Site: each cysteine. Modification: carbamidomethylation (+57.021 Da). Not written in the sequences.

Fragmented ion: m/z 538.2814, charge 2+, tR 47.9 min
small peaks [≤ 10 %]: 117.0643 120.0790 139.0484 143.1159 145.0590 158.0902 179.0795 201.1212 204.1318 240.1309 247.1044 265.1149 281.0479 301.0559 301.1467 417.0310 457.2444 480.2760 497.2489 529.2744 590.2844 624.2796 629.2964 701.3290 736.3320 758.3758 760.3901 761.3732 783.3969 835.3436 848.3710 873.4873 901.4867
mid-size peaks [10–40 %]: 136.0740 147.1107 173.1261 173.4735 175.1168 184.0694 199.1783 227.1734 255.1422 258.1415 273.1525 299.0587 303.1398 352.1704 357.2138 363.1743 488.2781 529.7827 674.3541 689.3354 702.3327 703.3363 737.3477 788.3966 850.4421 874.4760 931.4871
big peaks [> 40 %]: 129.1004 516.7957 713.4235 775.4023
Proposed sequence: GSGVTWNNLK
Confidence: 0.99
Modified residues: none
Formula: C47H74N14O15
Precursor mass error: +2.3 ppm
Bond coverage: 6 of 9
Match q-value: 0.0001
Interpreted peaks: 117.0643 a2, 129.1004 y1-18, 145.0590 b2, 147.1107 y1, 184.0694 b3-18, 240.1309 internal GVT-18, 258.1415 internal GVT, 273.1525 a4, 301.1467 b4, 357.2138 y3-17, 457.2444 y8-18^2, 488.2781 y4, 529.2744 precursor-18^2, 674.3541 y5, 758.3758 y6-17, 775.4023 y6, 874.4760 y7, 931.4871 y8

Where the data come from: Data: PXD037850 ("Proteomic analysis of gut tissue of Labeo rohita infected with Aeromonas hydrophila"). Species of origin: Labeo rohita. Sample conditions: material: intestine tissue; treatment: vehicle (PBS injection); time: 48 hours post infection. Digestion: trypsin. Peptides were fragmented with HCD and the spectra were recorded on Orbitrap Fusion.